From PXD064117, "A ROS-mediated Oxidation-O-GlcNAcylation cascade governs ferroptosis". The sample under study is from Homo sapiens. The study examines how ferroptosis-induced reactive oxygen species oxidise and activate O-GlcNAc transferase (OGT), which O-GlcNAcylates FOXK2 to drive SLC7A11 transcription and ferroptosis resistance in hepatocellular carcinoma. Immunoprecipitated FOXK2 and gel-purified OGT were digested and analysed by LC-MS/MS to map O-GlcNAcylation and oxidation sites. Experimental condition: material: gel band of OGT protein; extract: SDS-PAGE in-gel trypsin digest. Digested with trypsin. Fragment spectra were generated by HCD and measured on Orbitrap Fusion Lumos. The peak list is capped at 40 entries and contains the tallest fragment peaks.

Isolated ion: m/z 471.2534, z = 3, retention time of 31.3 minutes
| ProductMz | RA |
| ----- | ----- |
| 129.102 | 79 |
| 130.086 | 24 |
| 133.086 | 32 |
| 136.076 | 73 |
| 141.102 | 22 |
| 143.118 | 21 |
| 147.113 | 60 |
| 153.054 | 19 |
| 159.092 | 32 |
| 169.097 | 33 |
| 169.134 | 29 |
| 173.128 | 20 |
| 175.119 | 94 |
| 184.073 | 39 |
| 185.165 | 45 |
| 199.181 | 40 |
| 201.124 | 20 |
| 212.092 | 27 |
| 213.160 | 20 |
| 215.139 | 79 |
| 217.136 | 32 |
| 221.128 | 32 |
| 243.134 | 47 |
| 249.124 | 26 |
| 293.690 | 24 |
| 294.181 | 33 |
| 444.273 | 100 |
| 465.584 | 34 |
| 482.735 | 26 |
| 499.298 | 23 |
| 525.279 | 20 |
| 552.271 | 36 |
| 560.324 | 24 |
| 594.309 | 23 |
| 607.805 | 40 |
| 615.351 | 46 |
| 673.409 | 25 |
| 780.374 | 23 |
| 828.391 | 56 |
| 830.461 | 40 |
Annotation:
147.113,y1
129.102,y1-H2O
130.086,y1-NH3
465.584,parent-NH3+++
Interpretation: QAAGIPGITPTEEK
Reliability: tentative, 60%
Precursor neutral mass: 1410.738 Da